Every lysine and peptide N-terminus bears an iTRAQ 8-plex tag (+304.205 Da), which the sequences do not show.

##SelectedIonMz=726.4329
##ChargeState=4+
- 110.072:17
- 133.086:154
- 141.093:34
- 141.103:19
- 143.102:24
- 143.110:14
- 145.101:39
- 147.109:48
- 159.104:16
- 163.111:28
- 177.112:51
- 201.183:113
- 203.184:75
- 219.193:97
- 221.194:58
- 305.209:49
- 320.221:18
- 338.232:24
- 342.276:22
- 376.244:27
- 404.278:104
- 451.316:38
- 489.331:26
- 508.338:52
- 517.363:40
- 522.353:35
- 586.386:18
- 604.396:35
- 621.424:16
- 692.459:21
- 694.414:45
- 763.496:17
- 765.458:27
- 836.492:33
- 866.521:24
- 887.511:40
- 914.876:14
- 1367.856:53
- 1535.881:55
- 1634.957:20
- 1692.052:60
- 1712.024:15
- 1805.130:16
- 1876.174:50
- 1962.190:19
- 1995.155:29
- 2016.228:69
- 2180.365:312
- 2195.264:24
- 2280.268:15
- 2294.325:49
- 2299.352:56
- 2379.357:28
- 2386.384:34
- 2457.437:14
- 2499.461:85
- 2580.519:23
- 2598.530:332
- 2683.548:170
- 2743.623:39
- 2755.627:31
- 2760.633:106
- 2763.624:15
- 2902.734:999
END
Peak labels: 451.316 = y1 +K | 508.338 = y2 +G | 694.414 = y3 +W | 765.458 = y4 +A | 836.492 = y5 +A | 1367.856 = y7 +VK | 2016.228 = y10 +KTN[+0.9840] | 2299.352 = y13 +PAD | 2386.384 = y14 +S | 2499.461 = y15 +L | 404.278 = b1 +V | 517.363 = b2 +L | 604.396 = b3 +S | 887.511 = b6 +PAD | 1535.881 = b9 +KTN[+0.9840] | 1634.957 = b10 +V | 586.386 = b3-H2O | 2902.734 = p | 305.209 = whole tag
Sequence: VLSPADKTN[+0.9840]VKAAWGK
How sure: probable
Modified residues: deamidation on N9; Calculated mass: 2901.7363 Da; Mass error: -11.6 ppm; Bonds covered: 11 of 15; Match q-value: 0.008; Protein: Hemoglobin subunit alpha (HBA1, P69905); Taxon: Homo sapiens; Precursor neutral mass: 2901.702 Da; Residues the ladder does not order: P4-D6, K7-N9

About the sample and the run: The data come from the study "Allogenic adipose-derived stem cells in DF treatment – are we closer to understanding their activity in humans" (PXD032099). Species of origin: Homo sapiens. Recorded for this sample: material: wound scraping; clinical group: neuropathic diabetic foot ulcer. Protein digestion was performed with trypsin. The instrument used was Q Exactive. The peak lists were processed by MaxQuant, which moves fragments of known charge to their 1+ m/z.